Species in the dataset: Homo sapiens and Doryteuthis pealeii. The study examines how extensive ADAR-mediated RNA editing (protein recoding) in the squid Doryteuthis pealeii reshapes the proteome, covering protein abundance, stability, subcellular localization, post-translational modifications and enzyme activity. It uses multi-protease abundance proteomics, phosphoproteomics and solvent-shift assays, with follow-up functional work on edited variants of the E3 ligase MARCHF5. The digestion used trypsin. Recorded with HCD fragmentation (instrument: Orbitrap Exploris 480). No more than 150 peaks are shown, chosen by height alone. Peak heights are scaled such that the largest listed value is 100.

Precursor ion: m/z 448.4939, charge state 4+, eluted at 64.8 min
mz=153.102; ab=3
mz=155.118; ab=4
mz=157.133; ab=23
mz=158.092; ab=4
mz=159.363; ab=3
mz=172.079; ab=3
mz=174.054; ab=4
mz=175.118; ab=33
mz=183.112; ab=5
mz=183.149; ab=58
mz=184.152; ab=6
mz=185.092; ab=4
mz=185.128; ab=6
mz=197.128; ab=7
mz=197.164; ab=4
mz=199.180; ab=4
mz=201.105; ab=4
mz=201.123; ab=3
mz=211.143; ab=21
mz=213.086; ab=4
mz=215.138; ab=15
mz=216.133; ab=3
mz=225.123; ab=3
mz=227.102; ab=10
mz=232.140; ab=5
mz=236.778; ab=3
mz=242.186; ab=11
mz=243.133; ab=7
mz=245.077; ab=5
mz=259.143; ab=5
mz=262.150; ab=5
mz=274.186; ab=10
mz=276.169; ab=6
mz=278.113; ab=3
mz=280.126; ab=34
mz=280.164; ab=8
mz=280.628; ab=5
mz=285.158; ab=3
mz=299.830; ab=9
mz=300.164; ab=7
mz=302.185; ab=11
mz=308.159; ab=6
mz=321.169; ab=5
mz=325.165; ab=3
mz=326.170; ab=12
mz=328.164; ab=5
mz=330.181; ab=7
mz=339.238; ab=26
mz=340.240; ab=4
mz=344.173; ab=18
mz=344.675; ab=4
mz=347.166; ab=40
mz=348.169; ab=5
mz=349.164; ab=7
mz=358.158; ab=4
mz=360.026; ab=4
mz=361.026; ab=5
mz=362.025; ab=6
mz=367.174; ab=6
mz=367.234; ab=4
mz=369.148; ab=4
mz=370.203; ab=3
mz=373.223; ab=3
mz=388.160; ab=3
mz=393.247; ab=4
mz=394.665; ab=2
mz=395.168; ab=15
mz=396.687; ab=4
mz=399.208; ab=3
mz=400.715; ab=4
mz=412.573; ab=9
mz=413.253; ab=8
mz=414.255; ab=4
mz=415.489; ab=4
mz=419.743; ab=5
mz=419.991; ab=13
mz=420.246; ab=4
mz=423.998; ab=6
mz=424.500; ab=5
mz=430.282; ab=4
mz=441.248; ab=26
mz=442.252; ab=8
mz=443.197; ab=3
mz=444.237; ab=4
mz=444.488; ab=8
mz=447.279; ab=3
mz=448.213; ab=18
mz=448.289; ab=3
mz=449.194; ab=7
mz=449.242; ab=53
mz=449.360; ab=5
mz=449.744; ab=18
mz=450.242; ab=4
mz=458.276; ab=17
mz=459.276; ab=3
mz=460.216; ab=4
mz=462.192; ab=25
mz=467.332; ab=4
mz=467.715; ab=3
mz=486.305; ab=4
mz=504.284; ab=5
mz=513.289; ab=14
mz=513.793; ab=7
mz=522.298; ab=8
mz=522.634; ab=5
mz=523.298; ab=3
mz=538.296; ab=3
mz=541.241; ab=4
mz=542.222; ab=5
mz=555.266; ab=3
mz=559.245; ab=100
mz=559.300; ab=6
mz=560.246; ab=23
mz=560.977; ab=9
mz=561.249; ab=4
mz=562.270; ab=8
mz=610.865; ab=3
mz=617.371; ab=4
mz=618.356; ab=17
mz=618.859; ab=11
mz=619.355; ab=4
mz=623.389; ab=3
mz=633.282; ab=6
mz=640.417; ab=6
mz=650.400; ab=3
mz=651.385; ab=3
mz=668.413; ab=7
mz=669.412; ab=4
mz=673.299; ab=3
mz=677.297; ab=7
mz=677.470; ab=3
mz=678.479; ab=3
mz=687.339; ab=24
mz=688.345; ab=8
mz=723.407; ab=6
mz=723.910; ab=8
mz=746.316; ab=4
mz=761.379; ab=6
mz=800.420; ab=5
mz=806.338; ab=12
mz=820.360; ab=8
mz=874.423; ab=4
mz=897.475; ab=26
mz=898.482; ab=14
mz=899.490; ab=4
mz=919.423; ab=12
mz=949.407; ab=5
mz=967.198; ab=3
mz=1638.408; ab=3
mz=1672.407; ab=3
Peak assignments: 175.118 is y1, 347.166 is y3, 462.192 is y4, 559.245 is y5, 280.126 is y5++, 687.339 is y6, 344.173 is y6++, 800.420 is y7, 400.715 is y7++, 897.475 is y8, 299.830 is y8+++, 513.289 is y9++, 618.356 is y11++, 412.573 is y11+++, 276.169 is b2, 158.092 is y1-NH3, 542.222 is y5-NH3, 504.284 is y9-H2O++, 259.143 is b2-NH3, 458.276 is b4-H3PO4, 668.413 is b6-H3PO4, 423.998 is precursor-H3PO4++++, 444.237 is precursor-NH3++++, 183.149 is int LP-CO, 185.092 is int PD-CO, 211.143 is int LP, 213.086 is int PD, 242.186 is int LK, 339.238 is int PLK, 467.332 is int KPIK, 677.470 is int PLKPIK, 184.152 is int LP-CO isotope, 280.628 is y5++ isotope, 300.164 is y8+++ isotope, 340.240 is int PLK isotope, 344.675 is y6++ isotope, 348.169 is y3 isotope, 444.488 is precursor-NH3++++ isotope, 459.276 is b4-H3PO4 isotope, 513.793 is y9++ isotope, 560.246 is y5 isotope, 561.249 is y5 2nd isotope, 618.859 is y11++ isotope, 619.355 is y11++ 2nd isotope, 669.412 is b6-H3PO4 isotope, 688.345 is y6 isotope, 898.482 is y8 isotope, 899.490 is y8 2nd isotope
Best hit: KFS[Phospho]LPLKPIKPDGDR (prob. 0.99)
Theoretical neutral mass: 1789.9492 Da
Precursor mass error: -1.5 ppm
Intensity explained: 51%
Bonds covered: 10 of 14
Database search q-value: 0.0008